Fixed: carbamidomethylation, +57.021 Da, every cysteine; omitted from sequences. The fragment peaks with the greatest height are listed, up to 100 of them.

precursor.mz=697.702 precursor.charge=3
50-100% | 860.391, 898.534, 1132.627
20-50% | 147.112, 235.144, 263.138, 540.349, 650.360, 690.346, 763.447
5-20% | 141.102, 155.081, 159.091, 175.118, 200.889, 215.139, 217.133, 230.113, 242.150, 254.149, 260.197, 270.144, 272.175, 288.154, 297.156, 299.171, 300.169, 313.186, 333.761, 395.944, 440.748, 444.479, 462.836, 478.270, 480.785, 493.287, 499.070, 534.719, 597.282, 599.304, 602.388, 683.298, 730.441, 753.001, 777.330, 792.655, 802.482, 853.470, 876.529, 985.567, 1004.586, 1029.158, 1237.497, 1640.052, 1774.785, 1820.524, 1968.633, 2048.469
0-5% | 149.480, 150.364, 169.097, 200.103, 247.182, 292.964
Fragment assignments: y1 +K = 147.112, y2 +L = 260.197, y5 +LTQ = 602.388, y6 +Q = 730.441, y8 +PA = 898.534, y9 +S = 985.567, y9^2 = 493.287, y10 +F = 1132.627, b2 +LW = 300.169, b7 = 860.391, a2 = 272.175, int PGV = 254.149, int PAQ = 297.156, int AQL = 313.186, imm W = 159.091
Hits:
  LWYENPGVFSPAQLTQLK	99%
Modified residues: none | Formula: C99H147N23O27 | Intensity explained: 43% | Species: Mus musculus | Measured neutral mass: 2090.084 Da

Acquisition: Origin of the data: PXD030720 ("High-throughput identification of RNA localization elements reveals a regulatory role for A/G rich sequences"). The sample originates from Mus musculus. Experimental condition: material: RNA pull-down eluate from differentiated neuronal cell lysate; extract: desthiobiotinylated RNA affinity purification. The enzyme used for digestion was trypsin. The mass spectrometer was Q Exactive HF. Multiply charged fragments may be listed at their singly charged m/z, since the data were charge-deconvoluted.